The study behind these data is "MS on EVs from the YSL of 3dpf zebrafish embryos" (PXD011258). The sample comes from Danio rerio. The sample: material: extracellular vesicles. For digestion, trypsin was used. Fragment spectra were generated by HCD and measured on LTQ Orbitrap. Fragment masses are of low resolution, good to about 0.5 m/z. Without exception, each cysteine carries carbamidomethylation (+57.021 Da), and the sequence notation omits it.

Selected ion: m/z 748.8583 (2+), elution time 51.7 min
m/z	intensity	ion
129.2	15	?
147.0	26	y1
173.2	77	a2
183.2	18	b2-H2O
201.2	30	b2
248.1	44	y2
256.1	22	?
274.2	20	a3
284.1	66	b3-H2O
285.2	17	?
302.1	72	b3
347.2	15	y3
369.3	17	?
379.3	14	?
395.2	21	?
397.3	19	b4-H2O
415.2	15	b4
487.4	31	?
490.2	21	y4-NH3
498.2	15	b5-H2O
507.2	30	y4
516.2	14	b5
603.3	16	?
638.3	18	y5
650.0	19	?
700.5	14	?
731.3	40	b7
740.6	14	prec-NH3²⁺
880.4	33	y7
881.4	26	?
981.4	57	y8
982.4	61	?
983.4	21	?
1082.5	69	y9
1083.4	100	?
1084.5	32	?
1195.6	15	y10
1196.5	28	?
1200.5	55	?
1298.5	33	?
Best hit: [+42.0106]-TGTLTTNQMCVTK [90%]
Molecular formula: C60H105N17O23S2; Theoretical neutral mass: 1495.7011 Da; Mass error: +0.7 ppm; Bond coverage: 11 of 12; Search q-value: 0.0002; Order taken from the database: T1-G2